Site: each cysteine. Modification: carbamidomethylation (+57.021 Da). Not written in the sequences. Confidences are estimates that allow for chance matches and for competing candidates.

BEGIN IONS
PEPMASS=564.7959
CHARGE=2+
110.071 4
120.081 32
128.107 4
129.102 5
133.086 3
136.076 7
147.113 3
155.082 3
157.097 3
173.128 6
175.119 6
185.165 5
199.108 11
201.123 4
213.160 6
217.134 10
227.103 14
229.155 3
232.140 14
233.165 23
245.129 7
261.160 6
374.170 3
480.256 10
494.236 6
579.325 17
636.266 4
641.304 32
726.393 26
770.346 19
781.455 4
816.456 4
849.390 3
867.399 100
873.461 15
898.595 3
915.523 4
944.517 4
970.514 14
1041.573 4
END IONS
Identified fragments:
175.12 y(1)
480.26 y(4)
579.33 y(5)
726.39 y(6)
873.46 y(7)
970.51 y(8)
120.08 immonium F
Match: TGPFFVSAFR
Confidence: 99%
Molecular formula: C55H77N13O13; Calculated mass: 1127.5764 Da; Precursor mass error: +0.8 ppm; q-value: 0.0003

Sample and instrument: The sample was sourced from Nicotiana benthamiana. The study isolates plant Cajal bodies from Nicotiana benthamiana leaves by fluorescence-activated nuclei and particle sorting of coilin-GFP-labelled particles and profiles them by label-free proteomics against nuclear input and negative-control samples. TurboID proximity labelling with Cajal body proteins as baits, against free TurboID, complements the isolated proteome. The deposited runs are search-engine peak list partitions, each pooling spectra from all samples of one experiment. Sample conditions: material: leaf nuclear fractions and isolated Cajal bodies; extract: fluorescence-activated sorted nuclei and particles, crosslink reversed; method: label-free, Orbitrap Exploris 480, top20 HCD; pooled peak list. Proteins were digested with trypsin. Fragment m/z values are singly charged equivalents where a charge could be assigned, and as recorded otherwise.